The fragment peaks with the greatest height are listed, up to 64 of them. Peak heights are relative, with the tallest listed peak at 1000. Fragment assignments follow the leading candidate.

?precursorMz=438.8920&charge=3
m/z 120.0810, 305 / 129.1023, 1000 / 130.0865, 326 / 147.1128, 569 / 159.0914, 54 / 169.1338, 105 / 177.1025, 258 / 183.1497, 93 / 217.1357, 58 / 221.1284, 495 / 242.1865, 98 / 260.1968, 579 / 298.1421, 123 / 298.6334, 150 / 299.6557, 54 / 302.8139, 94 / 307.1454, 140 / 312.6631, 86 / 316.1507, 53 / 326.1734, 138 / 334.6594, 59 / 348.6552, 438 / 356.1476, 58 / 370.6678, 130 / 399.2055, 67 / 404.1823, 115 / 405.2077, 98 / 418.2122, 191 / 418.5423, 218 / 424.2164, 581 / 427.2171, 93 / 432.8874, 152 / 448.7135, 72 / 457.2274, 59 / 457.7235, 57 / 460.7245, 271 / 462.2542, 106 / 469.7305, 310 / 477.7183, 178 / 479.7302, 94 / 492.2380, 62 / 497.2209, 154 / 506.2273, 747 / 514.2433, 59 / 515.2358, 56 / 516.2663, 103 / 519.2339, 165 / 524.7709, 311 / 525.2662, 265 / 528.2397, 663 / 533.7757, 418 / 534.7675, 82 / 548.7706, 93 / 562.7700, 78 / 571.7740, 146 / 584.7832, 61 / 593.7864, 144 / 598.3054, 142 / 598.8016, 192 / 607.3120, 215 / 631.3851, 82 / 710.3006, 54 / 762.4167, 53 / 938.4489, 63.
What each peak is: 147.1128 -> y1 +K; 260.1968 -> y2 +L; 462.2542 -> y4 +SD; 938.4489 -> y8; 469.7305 -> y8^2+; 533.7757 -> y9^2+ +K; 607.3120 -> y10^2+ +F; 405.2077 -> y10^3+; 370.6678 -> b6^2+; 528.2397 -> b9^2+ +LSD; 584.7832 -> b10^2+ +L; 129.1023 -> y1-H2O; 130.0865 -> y1-NH3; 242.1865 -> y2-H2O; 710.3006 -> y6-H2O; 356.1476 -> y6-NH3^2+; 460.7245 -> y8-H2O^2+; 524.7709 -> y9-H2O^2+; 525.2662 -> y9-NH3^2+; 598.3054 -> y10-H2O^2+; 598.8016 -> y10-NH3^2+; 519.2339 -> b9-H2O^2+; 221.1284 -> a2; 432.8874 -> prec-H2O^3+; 298.1421 -> int LSD-H2O; 316.1507 -> int LSD; 120.0810 -> immonium F
ID: TFKPIDLSDLK, carrying a calcium ion in place of two protons (+37.947 Da) at an undetermined site, probable
Protein: Mapk-regulated corepressor-interacting protein 1 (Mcrip1, Q3UGS4) | Position in protein: 77-87 | Measured neutral mass: 1313.654 Da

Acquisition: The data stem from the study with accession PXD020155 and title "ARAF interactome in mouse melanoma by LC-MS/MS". The sample under study is from Mus musculus. Experimental condition: strain: NRAS-mutated mouse melanoma cells; material: cultured melanoma cells; medium: HAM F-12 with 10% fetal bovine serum; extract: anti-ARAF immunoprecipitation, on-bead tryptic digest. Proteins were subjected to digestion with trypsin. The mass spectrometer used was Q Exactive HF-X, with HCD as the fragmentation method.